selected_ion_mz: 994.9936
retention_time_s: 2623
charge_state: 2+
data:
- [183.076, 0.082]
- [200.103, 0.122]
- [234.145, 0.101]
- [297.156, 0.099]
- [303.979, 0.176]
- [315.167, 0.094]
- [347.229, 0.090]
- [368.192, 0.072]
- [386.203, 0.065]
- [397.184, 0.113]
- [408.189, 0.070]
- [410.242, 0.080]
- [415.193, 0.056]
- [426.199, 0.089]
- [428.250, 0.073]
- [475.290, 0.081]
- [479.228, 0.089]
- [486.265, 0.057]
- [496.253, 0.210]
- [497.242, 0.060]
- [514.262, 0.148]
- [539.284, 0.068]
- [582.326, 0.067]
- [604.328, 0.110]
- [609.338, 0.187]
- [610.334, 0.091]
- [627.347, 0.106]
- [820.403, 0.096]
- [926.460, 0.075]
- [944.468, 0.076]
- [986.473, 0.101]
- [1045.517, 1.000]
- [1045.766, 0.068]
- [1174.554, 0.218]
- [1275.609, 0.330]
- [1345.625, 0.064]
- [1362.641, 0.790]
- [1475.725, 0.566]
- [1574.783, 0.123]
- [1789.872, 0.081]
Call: AQGGTVLSTEPQSEEQLSK - near certain
Modifications: none
Elemental formula: C82H137N23O34
Theoretical neutral mass: 1987.9698 Da
Precursor error: +1.4 ppm
Bonds covered: 12 of 18
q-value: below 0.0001
Protein: Golgin B1 (GOLGB1, A0AAA9SMB5)
Location: 115-133
Species: Bos taurus
Precursor neutral mass: 1987.973 Da
Peak assignments: [(1045.517, "y9"), (1362.641, "y12"), (1475.725, "y13"), (1275.609, "y11"), (1174.554, "y10"), (496.253, "b6-H2O"), (609.338, "b7-H2O"), (514.262, "b6"), (1574.783, "y14"), (200.103, "b2"), (397.184, "b5-H2O"), (604.328, "y5"), (627.347, "b7"), (986.473, "p-NH3²⁺"), (234.145, "y2"), (820.403, "y7"), (315.167, "int(GGTV)"), (347.229, "y3"), (183.076, "b2-NH3"), (475.290, "y4"), (1789.872, "y17"), (944.468, "b10"), (926.460, "b10-H2O"), (1345.625, "y12-NH3"), (486.265, "a6"), (415.193, "b5")]

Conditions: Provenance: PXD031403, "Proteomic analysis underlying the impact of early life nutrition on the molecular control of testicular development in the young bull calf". Origin (species): Bos taurus. Sample details: material: testes parenchyma. Enzyme: trypsin. Instrument and fragmentation method: Q Exactive, HCD.